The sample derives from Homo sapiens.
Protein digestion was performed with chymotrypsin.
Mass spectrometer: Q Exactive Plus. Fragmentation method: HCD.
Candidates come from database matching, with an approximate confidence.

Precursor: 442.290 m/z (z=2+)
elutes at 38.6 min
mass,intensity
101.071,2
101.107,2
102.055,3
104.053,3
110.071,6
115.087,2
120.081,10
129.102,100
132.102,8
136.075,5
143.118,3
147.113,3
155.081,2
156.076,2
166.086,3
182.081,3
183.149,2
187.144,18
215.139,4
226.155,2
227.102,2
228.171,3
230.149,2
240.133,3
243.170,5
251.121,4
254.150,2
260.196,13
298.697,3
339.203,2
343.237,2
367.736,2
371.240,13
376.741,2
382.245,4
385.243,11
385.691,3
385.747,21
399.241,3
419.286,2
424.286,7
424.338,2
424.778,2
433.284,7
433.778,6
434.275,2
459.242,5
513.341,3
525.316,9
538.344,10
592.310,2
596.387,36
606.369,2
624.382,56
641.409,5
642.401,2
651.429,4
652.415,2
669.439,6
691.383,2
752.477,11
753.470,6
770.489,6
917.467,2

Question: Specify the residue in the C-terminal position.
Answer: Residue: leucine or isoleucine (L/I).

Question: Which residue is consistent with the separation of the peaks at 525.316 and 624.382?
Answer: The residue matching the gap of 99.066 is valine (V), residue mass 99.068.

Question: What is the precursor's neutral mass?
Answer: Neutral mass = 2 × (m/z − 1.00728) = 882.565 Da.

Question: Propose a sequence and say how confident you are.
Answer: TLRPGVKL, 98%

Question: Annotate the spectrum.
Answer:
- b_6, 624.38
- a_6, 596.39
- a_2, 187.14
- b_3, 371.24
- y_2, 260.20
- b_7, 752.48
- b_5, 525.32
- y_1, 132.10
- parent-H2O^2, 433.28
- parent-NH3^2, 433.78
- y_6, 669.44
- y_2-NH3, 243.17
- b_2, 215.14
- int(PGVK), 382.25
- y_5, 513.34
- int(PGV), 254.15
- b_7^2, 376.74
- K immonium, 101.11
- b_6-H2O, 606.37
- b_7-H2O^2, 367.74
- y_6-NH3, 652.42

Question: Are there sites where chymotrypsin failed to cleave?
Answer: The peptide has 1, after L2.

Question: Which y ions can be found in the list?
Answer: y1, y2, y5 and y6.